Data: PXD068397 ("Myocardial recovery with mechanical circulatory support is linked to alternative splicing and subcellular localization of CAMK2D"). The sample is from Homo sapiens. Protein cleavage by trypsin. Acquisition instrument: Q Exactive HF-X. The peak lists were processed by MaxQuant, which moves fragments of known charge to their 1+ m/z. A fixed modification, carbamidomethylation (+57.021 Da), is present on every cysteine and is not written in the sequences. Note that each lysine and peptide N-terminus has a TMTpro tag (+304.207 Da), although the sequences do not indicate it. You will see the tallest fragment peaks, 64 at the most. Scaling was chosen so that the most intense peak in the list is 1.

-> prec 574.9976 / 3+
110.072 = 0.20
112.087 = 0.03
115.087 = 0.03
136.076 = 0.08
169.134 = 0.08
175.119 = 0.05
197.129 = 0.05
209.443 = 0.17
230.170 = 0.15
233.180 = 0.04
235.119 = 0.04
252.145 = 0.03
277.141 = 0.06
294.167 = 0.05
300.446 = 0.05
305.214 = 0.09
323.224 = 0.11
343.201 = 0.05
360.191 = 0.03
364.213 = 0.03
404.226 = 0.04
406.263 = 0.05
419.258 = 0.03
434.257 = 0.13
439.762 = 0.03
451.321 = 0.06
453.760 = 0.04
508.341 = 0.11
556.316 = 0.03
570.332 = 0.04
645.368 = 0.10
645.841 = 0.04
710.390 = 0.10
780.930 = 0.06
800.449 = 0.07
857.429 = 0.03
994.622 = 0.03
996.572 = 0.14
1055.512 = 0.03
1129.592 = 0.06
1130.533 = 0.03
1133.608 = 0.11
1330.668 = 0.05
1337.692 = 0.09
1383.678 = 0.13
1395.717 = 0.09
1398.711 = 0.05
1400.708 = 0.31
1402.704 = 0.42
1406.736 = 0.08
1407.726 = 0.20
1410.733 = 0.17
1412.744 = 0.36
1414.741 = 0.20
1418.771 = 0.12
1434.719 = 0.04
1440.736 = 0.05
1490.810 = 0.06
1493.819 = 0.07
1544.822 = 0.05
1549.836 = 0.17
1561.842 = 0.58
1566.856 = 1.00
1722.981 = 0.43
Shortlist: {"EHRPVYEGK": 0.99}
PTMs: only the fixed ones
Molecular formula: C65[13C]14H125N17[15N]4O21
Share of listed intensity explained: 23%
Bond coverage: 5 of 8
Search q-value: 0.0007
Taxon: Homo sapiens
Stretches of unproven order: H2-R3, P4-V5, Y6-E7
Annotation: 110.072: immonium H, 112.087: immonium R-NH3, 136.076: immonium Y, 305.214: intact tag, 364.213: b3²⁺, 404.226: b4-NH3²⁺, 406.263: a1, 434.257: b1, 451.321: y1, 453.760: b5-NH3²⁺, 508.341: y2, 645.368: y8²⁺, 710.390: b3-NH3, 800.449: y4, 996.572: y6, 1722.981: precursor